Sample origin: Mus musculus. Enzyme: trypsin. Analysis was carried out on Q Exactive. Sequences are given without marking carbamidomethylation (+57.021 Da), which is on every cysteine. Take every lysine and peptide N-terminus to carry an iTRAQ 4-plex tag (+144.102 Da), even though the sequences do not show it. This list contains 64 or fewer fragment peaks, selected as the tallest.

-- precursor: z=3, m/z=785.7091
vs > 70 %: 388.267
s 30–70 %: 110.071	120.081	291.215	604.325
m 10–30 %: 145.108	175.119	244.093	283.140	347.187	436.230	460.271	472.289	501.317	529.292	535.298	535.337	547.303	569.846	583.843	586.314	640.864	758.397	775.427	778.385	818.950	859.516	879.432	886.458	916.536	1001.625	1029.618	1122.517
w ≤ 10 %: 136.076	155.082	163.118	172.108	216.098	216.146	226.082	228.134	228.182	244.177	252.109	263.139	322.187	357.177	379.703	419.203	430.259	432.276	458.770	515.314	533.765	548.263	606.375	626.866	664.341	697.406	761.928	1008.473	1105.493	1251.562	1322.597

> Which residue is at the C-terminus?
Arginine [R].

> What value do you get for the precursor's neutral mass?
Using (m/z − 1.00728) × 3, the mass is 2354.105 Da.

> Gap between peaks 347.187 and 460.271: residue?
The separation is 113.084, consistent with leucine or isoleucine (L/I) at residue mass 113.084.

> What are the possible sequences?
AMLSGPGQFAENETNEVNFR
Est. probability: 0.99

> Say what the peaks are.
immonium F at 120.08, tag ion at 145.11, internal GP at 155.08, y1 at 175.12, internal TN at 216.10, b1 at 216.15, internal EN-H2O at 226.08, internal EN at 244.09, internal PGQ at 283.14, y2 at 322.19, b2 at 347.19, y3-NH3 at 419.20, a3 at 432.28, y3 at 436.23, b3 at 460.27, b4-H2O at 529.29, y4 at 535.30, b4 at 547.30, b5-H2O at 586.31, b5 at 604.33, y5 at 664.34, b7 at 758.40, y6 at 778.39, y7 at 879.43, b8 at 886.46, y8 at 1008.47, y9-NH3 at 1105.49, y9 at 1122.52, y10 at 1251.56, y11 at 1322.60

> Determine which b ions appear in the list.
b1, b2, b3, b4, b5, b7 and b8.

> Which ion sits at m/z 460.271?
The peak at m/z 460.271 is b3: the first 3 residues (AML), charge 1+.

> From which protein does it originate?
Elongin-C (Eloc, P83940), residues 44 to 63.

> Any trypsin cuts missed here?
It has none.